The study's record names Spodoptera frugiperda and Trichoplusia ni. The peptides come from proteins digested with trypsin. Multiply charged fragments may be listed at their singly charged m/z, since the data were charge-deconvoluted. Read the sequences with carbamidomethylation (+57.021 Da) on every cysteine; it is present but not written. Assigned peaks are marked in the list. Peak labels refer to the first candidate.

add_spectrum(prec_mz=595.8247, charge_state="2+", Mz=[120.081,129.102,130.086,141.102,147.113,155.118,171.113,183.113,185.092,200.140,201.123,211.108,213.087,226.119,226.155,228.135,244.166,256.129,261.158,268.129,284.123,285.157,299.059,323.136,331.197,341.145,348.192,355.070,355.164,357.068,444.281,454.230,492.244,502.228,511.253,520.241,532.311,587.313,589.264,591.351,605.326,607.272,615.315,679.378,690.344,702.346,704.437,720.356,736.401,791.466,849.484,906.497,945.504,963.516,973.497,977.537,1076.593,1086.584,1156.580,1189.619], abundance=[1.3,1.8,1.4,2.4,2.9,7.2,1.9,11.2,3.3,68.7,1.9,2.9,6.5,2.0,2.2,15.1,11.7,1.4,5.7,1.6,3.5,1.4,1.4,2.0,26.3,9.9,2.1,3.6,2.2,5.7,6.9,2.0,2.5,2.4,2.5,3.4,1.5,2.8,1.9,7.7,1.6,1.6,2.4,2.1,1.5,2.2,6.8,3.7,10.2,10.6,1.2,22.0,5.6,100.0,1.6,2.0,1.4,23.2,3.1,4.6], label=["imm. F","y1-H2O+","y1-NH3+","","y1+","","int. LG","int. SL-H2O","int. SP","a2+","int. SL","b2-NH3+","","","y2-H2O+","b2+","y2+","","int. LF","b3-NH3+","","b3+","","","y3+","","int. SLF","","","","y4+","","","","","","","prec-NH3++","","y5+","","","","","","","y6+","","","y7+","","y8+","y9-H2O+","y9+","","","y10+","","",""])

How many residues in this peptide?
Length: 11 residues.

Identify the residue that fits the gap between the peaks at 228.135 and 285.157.
Peak-to-peak difference 57.022; matches glycine (G), residue mass 57.021.

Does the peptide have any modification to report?
Yes, deamidation on N4.

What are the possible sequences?
NLGN[Deamidated]SLFISPK (prob. 0.99)

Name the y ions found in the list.
y1, y2, y3, y4, y5, y6, y7, y8, y9 and y10.

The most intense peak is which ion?
mz=963.516; ion=y9+; description=the last 9 residues (GNSLFISPK), charge 1+